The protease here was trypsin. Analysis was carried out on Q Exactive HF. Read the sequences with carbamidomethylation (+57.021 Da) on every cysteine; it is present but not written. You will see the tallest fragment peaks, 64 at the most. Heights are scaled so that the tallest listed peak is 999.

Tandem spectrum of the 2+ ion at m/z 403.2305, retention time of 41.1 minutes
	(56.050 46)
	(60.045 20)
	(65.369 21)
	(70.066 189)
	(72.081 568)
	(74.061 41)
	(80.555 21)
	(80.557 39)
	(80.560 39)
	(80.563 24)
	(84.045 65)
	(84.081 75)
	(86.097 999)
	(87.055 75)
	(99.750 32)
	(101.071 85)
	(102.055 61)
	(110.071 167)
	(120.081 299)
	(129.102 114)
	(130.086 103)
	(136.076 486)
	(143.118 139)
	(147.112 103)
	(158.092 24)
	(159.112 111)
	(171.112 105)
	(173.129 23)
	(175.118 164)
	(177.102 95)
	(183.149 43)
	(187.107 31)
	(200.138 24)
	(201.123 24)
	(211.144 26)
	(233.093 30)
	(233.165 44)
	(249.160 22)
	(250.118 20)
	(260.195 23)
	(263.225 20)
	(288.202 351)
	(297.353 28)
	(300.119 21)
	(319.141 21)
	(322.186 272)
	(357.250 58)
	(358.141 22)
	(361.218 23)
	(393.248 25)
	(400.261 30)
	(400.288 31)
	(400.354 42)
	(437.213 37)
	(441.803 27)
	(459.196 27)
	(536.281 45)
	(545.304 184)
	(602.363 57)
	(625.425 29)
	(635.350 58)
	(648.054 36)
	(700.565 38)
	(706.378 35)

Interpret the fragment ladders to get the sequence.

For the precursor at m/z 403.2305 in charge state 2+, the neutral mass is 804.446 Da.

y series, read from the C-terminus, starting from water plus a proton (19.018):
y1 175.118: +156.100 = R
y2 322.186: +147.068 = F
y3 437.213: +115.027 = D
y4 536.281: +99.068 = V
y5 635.350: +99.069 = V
Subtract the last y ion from the whole peptide (MH+): 170.10 = tentatively A + V, or G + L/I, order unknown

Result: [170.10 Da]VVDFR, incomplete where a mass is shown.

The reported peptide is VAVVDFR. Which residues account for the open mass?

The gap of 170.10 is VA, calculated 170.106.
Peptide mass: 804.449 Da (calculated).

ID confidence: secure
Peak assignments:
175.118 → y1
322.186 → y2
437.213 → y3
536.281 → y4
635.350 → y5
171.112 → b2
158.092 → y1-NH3
143.118 → a2
72.081 → immonium V
120.081 → immonium F